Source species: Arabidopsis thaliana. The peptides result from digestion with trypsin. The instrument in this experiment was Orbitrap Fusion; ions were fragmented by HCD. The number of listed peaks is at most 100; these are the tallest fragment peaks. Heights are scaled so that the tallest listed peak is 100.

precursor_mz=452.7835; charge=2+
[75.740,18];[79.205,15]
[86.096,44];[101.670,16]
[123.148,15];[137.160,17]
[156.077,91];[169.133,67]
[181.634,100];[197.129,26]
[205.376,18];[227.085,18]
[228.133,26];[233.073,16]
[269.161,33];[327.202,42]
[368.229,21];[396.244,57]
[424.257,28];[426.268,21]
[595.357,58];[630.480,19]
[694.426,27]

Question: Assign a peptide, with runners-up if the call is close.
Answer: LPVNIVLH [99%]

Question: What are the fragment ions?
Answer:
  156.077 y1 +H
  269.161 y2 +L
  368.229 y3 +V
  595.357 y5 +NI
  694.426 y6 +V
  396.244 y7^2+ +P
  424.257 b4
  169.133 internal PV-CO
  197.129 internal PV
  228.133 internal NI
  327.202 internal VNI
  86.096 imm. L/I

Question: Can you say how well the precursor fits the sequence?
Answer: Calculated m/z 452.7844 implies an error of -1.9 ppm.

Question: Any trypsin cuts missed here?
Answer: Zero missed sites.

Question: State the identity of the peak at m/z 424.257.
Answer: The ion at m/z 424.257 is b4, corresponding to the first 4 residues (LPVN), charge 1+.